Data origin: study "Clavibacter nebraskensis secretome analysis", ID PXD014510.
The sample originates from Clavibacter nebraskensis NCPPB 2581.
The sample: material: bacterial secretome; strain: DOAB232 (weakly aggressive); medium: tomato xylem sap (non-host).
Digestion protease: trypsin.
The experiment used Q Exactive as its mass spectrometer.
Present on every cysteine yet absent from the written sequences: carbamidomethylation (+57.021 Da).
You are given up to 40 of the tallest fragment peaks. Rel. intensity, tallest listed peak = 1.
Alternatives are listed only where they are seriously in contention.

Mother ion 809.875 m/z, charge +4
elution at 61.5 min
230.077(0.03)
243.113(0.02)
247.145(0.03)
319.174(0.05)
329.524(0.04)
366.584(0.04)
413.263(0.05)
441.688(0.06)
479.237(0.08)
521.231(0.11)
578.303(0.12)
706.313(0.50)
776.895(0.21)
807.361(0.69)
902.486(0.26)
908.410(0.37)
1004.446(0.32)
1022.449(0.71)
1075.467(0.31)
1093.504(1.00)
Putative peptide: VFTMVANSFLAEGGDNFTELANTTGQSDSGR
Estimated probability: 0.90
Monoisotopic mass: 3235.4728 Da; Bond coverage: 9 of 30; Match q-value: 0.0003; Precursor neutral mass: 3235.471 Da
Identified fragments: 1022.45 y10, 807.36 y8, 706.31 y7, 908.41 y9, 1004.45 y10-H2O, 578.30 b5, 521.23 y5, 479.24 b4, 319.17 y3, 247.15 b2, 230.08 int. DN